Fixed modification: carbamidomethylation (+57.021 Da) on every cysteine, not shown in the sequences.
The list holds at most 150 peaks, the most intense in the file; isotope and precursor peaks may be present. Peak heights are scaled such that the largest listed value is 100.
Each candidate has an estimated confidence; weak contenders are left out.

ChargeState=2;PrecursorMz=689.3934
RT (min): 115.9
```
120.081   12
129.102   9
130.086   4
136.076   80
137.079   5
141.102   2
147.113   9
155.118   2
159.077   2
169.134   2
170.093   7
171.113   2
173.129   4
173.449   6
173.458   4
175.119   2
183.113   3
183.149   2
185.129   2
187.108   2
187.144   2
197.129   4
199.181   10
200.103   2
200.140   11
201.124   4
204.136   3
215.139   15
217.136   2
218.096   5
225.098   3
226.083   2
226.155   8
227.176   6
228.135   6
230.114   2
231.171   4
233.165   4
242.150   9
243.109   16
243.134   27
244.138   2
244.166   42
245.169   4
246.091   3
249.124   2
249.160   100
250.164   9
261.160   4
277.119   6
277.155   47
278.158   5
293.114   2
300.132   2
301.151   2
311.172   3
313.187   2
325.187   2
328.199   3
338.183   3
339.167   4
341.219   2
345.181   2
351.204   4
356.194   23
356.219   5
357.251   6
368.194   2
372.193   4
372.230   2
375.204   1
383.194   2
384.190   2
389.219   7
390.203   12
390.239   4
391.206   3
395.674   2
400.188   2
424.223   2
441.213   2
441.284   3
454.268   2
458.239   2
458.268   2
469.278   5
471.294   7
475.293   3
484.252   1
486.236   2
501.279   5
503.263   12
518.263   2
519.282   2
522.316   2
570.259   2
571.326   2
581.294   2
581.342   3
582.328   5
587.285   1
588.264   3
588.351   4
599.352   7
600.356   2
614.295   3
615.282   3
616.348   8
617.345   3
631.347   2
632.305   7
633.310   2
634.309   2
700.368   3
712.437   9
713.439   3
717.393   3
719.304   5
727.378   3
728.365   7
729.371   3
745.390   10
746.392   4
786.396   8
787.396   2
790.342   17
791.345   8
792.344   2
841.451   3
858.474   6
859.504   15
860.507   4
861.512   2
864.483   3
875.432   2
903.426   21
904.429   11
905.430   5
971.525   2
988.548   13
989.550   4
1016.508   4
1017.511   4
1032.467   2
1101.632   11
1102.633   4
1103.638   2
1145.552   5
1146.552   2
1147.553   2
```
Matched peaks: immonium F = 120.081; y1-H2O = 129.102; y1-NH3 = 130.086; immonium Y = 136.076; immonium Y M+1 = 137.079; y1 = 147.113; LL-CO internal = 199.181; NI-CO internal = 200.140; LE-CO internal = 215.139; y2-H2O = 226.155; LL internal = 227.176; NI internal = 228.135; FI-CO internal = 233.165; IQ internal = 242.150; QN internal = 243.109; LE internal = 243.134; LE internal M+1 = 244.138; y2 = 244.166; y2 M+1 = 245.169; EF-CO internal = 249.124; a2 = 249.160; a2 M+1 = 250.164; FI internal = 261.160; EF internal = 277.119; b2 = 277.155; b2 M+1 = 278.158; NIP internal = 325.187; IQN internal = 356.194; LLE internal = 356.219; y3 = 357.251; LEF-H2O internal = 372.193; b3-H2O = 372.230; FIQ internal = 389.219; LEF internal = 390.203; b3 = 390.239; LEF internal M+1 = 391.206; y4-NH3 = 454.268; IQNI internal = 469.278; y4 = 471.294; FIQN internal = 503.263; EFIQ internal = 518.263; b4 = 519.282; y5-NH3 = 582.328; y5 = 599.352; y5 M+1 = 600.356; y6 = 712.437; y6 M+1 = 713.439; y7 = 859.504; y7 M+1 = 860.507; y7 M+2 = 861.512; y8-NH3 = 971.525; y8 = 988.548; y8 M+1 = 989.550; y9 = 1101.632; y9 M+1 = 1102.633; y9 M+2 = 1103.638
Possible identities:
#1 YLLEFIQNIPK	0.99
Mods: none | Monoisotopic mass: 1376.7704 Da | Precursor error: +1.3 ppm | Matched intensity: 66% | Bonds covered: 9 of 10 | From protein: DNA polymerase III, beta subunit (dnaN, D5RFT5) | Position in protein: 335-345 | Organism: Fusobacterium nucleatum | Stretches of unproven order: Y1-L2

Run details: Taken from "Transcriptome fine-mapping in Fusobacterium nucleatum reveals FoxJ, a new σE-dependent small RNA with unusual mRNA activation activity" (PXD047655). The sample material stems from Fusobacterium nucleatum subsp. nucleatum ATCC 23726. Conditions of this sample: strain: ATCC 23726; material: cells; genome: NZ_CP028109.1. Protease for the digest: trypsin. Data were collected with HCD fragmentation on Orbitrap Fusion.